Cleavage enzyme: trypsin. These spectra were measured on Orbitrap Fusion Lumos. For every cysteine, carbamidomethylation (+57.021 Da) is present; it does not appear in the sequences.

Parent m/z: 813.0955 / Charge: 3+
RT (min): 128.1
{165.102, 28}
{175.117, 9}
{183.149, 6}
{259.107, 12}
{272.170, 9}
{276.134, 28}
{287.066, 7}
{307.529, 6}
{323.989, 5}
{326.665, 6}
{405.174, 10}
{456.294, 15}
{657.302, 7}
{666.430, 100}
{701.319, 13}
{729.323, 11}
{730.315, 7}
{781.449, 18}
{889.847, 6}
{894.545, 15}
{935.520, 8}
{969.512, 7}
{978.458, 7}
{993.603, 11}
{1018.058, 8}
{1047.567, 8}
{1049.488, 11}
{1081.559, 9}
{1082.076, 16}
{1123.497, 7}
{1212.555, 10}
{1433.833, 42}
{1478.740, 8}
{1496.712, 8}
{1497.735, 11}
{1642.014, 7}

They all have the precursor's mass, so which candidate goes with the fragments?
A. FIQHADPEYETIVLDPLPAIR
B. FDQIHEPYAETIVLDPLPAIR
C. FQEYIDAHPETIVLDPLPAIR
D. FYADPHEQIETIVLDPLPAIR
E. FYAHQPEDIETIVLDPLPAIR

C, namely FQEYIDAHPETIVLDPLPAIR.

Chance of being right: 99%
Marked peaks: {"y1": 175.117, "b2-NH3": 259.107, "b2": 276.134, "b3": 405.174, "y4": 456.294, "b11-H2O++": 657.302, "y6": 666.430, "y7": 781.449, "y8": 894.545, "y17++": 935.520, "y9": 993.603, "y19++": 1081.559, "y13": 1433.833}